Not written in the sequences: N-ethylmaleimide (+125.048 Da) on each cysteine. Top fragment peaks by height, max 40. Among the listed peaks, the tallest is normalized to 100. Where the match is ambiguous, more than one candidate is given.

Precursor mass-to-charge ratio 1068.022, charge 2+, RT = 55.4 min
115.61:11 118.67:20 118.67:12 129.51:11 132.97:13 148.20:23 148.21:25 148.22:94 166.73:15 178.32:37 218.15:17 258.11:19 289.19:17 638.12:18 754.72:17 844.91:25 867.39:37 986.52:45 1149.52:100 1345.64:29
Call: VRYNPTTSDDPVMQELAAK - 90%
Modifications: none; Elemental formula: C91H147N25O32S; Theoretical neutral mass: 2134.0365 Da; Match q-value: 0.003; Neutral mass: 2134.029 Da
Annotated peaks:
115.61 11 unassigned
118.67 20 unassigned
118.67 12 unassigned
129.51 11 unassigned
132.97 13 unassigned
148.20 23 unassigned
148.21 25 unassigned
148.22 94 unassigned
166.73 15 unassigned
178.32 37 unassigned
218.15 17 y2
258.11 19 internal QE
289.19 17 y3
638.12 18 unassigned
754.72 17 unassigned
844.91 25 unassigned
867.39 37 b15 2+
986.52 45 y9
1149.52 100 b10
1345.64 29 b12

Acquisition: The study covers Yarrowia lipolytica and Rhodotorula toruloides. Experimental condition: strain: IFO0880; material: cells; method: label-free data-dependent acquisition, Orbitrap Fusion Lumos. Proteins were digested with trypsin. Frag. method: HCD.